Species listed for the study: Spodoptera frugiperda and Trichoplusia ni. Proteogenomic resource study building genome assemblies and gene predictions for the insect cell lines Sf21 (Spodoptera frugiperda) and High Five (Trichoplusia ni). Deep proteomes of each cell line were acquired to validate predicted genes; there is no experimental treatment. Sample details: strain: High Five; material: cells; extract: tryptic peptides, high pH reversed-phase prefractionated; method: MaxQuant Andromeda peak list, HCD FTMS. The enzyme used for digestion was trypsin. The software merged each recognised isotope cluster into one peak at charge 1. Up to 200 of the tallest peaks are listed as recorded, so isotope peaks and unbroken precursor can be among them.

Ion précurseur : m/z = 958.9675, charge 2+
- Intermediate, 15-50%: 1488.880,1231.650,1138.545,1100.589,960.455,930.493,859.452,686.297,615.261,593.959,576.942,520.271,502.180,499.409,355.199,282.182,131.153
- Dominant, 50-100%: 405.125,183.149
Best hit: C(+57.02)N(-17.03)FPIAMAVAPELFEPK (0.75)
Fragment assignments: 520.271 y4, 859.452 y7, 930.493 y8, 1100.589 y10, 1231.650 y11, 405.125 b3, 502.180 b4, 615.261 b5, 686.297 b6, 355.199 y3-H2O, 282.182 int(PIA)